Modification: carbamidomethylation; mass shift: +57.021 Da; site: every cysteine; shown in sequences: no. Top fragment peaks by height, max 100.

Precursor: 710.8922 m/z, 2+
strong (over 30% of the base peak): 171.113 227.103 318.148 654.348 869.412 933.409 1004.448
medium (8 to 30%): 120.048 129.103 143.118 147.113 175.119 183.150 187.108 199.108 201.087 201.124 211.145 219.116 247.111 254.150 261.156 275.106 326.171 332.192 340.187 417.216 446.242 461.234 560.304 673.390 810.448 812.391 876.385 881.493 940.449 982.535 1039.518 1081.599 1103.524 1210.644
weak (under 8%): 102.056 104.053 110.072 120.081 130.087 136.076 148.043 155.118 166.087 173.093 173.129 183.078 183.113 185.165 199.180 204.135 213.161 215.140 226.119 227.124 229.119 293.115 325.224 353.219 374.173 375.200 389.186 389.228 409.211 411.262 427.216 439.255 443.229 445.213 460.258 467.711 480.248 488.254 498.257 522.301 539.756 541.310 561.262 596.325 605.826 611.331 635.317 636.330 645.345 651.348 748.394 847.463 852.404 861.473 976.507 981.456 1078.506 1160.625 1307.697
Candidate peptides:
1) IPEVTAHLVEAGGK (secure)
Error: -1.6 ppm
Bond coverage: 13 of 13
From protein: Octaprenyl diphosphate synthase (Pden_2031, A1B3M9)
Position in protein: 41-54
Taxon: Paracoccus denitrificans
Order taken from the database: none
Marked peaks:
mz,ion
654.348,y13++
326.171,internal PEV
982.535,y10
332.192,y4
129.103,y1-H2O
810.448,y8
340.187,b3
1081.599,y11
211.145,b2
1210.644,y12
183.150,a2
261.156,y3
673.390,y7
881.493,y9
187.108,y2-NH3
147.113,y1
560.304,y6
461.234,y5
748.394,b7
204.135,y2
1307.697,y13
645.345,y13-H2O++
439.255,b4
411.262,a4
102.056,Imm-E
522.301,b5-H2O
605.826,y12++
1160.625,b11
130.087,y1-NH3
861.473,b8
541.310,y11++
635.317,internal PEVTAH
498.257,internal PEVTA
110.072,Imm-H
427.216,internal PEVT
443.229,y5-H2O
611.331,b6
Apparently also in the isolation window: AVM[Oxidation]VAGPAM[Oxidation]DAAER/2 at m/z 710.83, with b2 171.113, y1 175.119, b3 318.148, y3 375.200, b4 417.216, b5 488.254, y5 561.262, y8 876.385, y9 933.409, y10 1004.448

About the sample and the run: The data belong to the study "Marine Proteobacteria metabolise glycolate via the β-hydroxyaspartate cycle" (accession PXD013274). The biological material was derived from Paracoccus denitrificans PD1222. Sample conditions: strain: PD1222; material: cells; time: mid-exponential phase; extract: SDS lysate, tryptic peptides (SP3). The digest was prepared with trypsin. Data acquired on Q Exactive.